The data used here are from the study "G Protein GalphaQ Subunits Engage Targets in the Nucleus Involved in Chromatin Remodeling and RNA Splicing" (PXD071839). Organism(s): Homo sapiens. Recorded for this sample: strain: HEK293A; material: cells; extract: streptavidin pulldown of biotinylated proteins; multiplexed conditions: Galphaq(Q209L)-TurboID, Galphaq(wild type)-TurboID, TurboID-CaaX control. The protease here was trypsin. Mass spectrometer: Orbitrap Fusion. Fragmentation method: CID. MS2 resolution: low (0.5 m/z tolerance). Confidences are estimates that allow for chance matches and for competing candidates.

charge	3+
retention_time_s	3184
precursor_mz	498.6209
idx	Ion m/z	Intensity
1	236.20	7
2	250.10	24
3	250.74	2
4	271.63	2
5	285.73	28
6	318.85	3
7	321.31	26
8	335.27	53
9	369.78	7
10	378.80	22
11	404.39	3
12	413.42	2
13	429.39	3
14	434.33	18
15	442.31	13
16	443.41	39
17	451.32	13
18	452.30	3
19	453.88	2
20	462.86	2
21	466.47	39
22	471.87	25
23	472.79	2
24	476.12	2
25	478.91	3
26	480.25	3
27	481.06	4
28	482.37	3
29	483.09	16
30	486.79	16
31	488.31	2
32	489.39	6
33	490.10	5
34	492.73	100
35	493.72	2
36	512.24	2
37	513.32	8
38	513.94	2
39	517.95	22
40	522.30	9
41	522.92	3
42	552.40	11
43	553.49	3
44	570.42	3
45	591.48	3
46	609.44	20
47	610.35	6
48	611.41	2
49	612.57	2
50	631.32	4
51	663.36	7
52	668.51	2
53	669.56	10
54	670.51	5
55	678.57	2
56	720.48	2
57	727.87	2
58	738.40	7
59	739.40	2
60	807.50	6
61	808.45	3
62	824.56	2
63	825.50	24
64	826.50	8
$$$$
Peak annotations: parent-H2O+++ = 492.73; b3++ = 335.27; b5++ = 443.41; b2++ = 285.73; b6++ = 471.87; b1++ = 250.10; y5 = 825.50; b4++ = 378.80; y3 = 609.44; y1-NH3 or b5-H2O++ = 434.33; y1 = 451.32; y2 = 552.40; b3 = 669.56; b7++ = 522.30; b7-H2O++ = 513.32; y5 isotope = 826.50; y3 isotope = 610.35; b3 isotope = 670.51; y1 isotope = 452.30; y2 isotope = 553.49; b2 = 570.42; y5++ = 413.42
Sequence: (tmtpro)-H(cam)AVSEGTK(tmtpro)
Reliability: 70%
Neutral mass: 1492.841 Da